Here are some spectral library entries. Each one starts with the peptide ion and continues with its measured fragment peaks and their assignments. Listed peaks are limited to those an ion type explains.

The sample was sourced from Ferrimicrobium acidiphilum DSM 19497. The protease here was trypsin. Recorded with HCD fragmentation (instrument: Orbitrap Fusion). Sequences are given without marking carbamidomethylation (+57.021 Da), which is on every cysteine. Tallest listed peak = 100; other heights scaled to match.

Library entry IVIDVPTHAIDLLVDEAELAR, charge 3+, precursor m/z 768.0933
185.164	33	a2+
213.159	31	b2+
246.156	3	y2+
328.185	7	int(VID)
359.238	5	y3+
427.256	3	int(VIDV)
441.269	6	b4+
473.772	2	b9++
488.281	9	y4+
540.339	3	b5+
559.319	14	y5+
587.827	15	b11++
635.314	5	int(PTHAID)
644.368	11	b12++
670.354	2	y6-H2O+
688.364	17	y6+
700.914	2	b13++
782.919	4	y14++
803.390	66	y7+
881.970	27	y16++
902.458	57	y8+
931.505	21	y17++
946.531	3	b9+
989.017	14	y18++
989.518	23	y18++ M+1
1015.544	15	y9+
1036.553	3	y19-H2O++
1037.051	5	y19-NH3++
1045.561	65	y19++
1046.062	100	y19++ M+1
1059.626	5	b10+
1095.092	6	y20++
1095.598	12	y20++ M+1
1128.629	6	y10+
1174.647	27	b11+
1243.654	13	y11+
1287.732	29	b12+
1356.739	7	y12+
1400.815	10	b13+
1427.771	7	y13+
Match confidence: confident, 99%

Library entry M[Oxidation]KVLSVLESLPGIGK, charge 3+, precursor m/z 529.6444
155.081	3	int(PG)
187.107	2	y2-NH3+
204.134	11	y2+
215.138	5	int(LE-CO)
236.149	7	y5++
243.133	9	int(LE)
268.165	4	int(LPG)
276.137	3	b2+
312.155	4	int(LES-H2O)
317.217	4	y3+
325.187	4	int(PGIG)
328.693	2	b6-H2O++
330.166	2	int(LES)
337.698	2	b6++
374.240	6	y4+
375.206	3	b3+
394.241	5	b7++
448.266	4	y9-H2O++
457.272	3	y9++
458.763	6	b8++
471.293	100	y5+
488.289	7	b4+
493.274	7	b9-H2O++
502.280	3	b9++
557.312	8	b5-H2O+
575.323	17	b5+
584.377	15	y6+
610.393	6	b6-CH4SO+
646.397	3	a6+
653.397	2	y7-H2O+
656.381	9	b6-H2O+
671.409	59	y7+
674.391	77	b6+
723.476	2	b7-CH4SO+
769.469	2	b7-H2O+
782.442	15	y8-H2O+
787.476	20	b7+
800.452	58	y8+
895.524	2	y9-H2O+
913.536	14	y9+
916.517	4	b8+
985.540	12	b9-H2O+
1003.550	7	b9+
Match confidence: confident, 99%